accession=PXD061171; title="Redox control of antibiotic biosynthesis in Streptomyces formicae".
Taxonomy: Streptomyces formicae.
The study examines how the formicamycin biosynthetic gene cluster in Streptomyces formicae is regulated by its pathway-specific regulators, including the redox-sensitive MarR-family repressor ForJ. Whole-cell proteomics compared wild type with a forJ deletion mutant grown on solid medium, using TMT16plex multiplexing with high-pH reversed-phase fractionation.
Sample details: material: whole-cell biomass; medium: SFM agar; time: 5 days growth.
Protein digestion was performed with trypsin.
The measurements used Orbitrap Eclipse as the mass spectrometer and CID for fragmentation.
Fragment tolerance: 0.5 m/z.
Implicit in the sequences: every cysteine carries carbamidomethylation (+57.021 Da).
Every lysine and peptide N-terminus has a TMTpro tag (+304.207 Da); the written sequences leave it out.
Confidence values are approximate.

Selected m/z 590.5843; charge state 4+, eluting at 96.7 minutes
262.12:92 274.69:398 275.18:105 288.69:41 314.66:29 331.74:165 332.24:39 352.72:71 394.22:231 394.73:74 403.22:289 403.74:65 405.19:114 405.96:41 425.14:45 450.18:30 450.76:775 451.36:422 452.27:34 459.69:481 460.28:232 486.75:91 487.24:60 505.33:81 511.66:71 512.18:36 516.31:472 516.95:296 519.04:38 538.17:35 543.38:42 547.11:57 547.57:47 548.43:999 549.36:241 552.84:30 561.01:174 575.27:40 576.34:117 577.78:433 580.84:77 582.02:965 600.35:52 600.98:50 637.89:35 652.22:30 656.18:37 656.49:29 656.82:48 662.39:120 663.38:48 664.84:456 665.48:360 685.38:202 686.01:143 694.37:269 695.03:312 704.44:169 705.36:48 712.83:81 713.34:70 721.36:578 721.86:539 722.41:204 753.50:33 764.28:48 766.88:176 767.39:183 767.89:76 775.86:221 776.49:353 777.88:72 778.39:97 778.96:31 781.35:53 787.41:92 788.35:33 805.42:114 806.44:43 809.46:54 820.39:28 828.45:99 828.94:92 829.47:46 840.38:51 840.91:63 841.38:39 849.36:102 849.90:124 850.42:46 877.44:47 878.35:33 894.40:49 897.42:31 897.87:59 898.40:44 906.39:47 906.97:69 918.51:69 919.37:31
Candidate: EAAQTLLENLYFNPK (confidence 0.99)
PTMs: only the fixed ones
Formula: C96[13C]14H173N21[15N]4O31
Theoretical neutral mass: 2358.3080 Da
Error: +0.0 ppm
Bonds covered: 11 of 14
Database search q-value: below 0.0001
Protein match: DNA-directed RNA polymerase subunit beta (rpoB, A0A291QE99)
Residues: 278-292
Observed mass: 2358.308 Da
Stretches of unproven order: E1-A2, E8-L10
Labelled peaks:
274.69 → y2++
331.74 → y3++
451.36 → y1
452.27 → y1 isotope
486.75 → y5++
505.33 → b2
516.31 → b7++
548.43 → y2
549.36 → y2 isotope
576.34 → b3
662.39 → y3
663.38 → y3 isotope
664.84 → y8++
685.38 → b10-H2O++
694.37 → b10++
704.44 → b4
705.36 → b4 isotope
721.36 → y9++
766.88 → b11-H2O++
775.86 → b11++
778.39 → y10++
787.41 → b5-H2O
788.35 → b5-H2O isotope
805.42 → b5
806.44 → b5 isotope
809.46 → y4
828.45 → y11++
849.90 → b12++
918.51 → b6
919.37 → b6 isotope